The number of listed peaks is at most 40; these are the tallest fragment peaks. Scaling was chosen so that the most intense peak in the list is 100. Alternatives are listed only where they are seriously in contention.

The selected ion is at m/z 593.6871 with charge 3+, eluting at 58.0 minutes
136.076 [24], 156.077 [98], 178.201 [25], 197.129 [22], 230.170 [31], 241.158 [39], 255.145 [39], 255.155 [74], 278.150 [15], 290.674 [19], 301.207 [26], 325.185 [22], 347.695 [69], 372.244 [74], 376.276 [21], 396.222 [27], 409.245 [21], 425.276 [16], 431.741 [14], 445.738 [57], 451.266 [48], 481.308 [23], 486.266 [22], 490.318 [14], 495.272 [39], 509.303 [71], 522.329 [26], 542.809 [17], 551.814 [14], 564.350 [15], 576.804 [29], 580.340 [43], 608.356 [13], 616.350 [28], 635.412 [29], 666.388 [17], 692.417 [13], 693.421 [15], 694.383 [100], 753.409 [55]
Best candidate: [+229.1629]-AAHANPPTLLLPVVH - 99%
Monoisotopic mass: 1778.0406 Da
Precursor error: -0.6 ppm
Matched intensity: 73%
Bonds covered: 12 of 14
Source protein: Mannosyl-oligosaccharide glucosidase (Mogs, Q80UM7)
Location: 504-518
Taxon: Mus musculus
Peptide ends: one end was not made by the enzyme
Order not shown by the fragments: P7-T8, P12-V13
Assigned peaks:
156.077 → y1
197.129 → int. PV
230.170 → intact tag
255.145 → y2
255.155 → b3++
290.674 → b4++
301.207 → b1
347.695 → b5++
372.244 → b2
396.222 → b6++
409.245 → int. PPTL
425.276 → int. PTLL
451.266 → y4
481.308 → a3
486.266 → b8-H2O++
495.272 → b8++
509.303 → b3
522.329 → int. PPTLL
542.809 → b9-H2O++
551.814 → b9++
564.350 → y5
580.340 → b4
608.356 → b10++
635.412 → int. PPTLLL
666.388 → a5
694.383 → b5

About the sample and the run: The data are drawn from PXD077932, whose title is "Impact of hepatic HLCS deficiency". The material is from Mus musculus. Digestion: trypsin. Instrument: Orbitrap Fusion Lumos, HCD.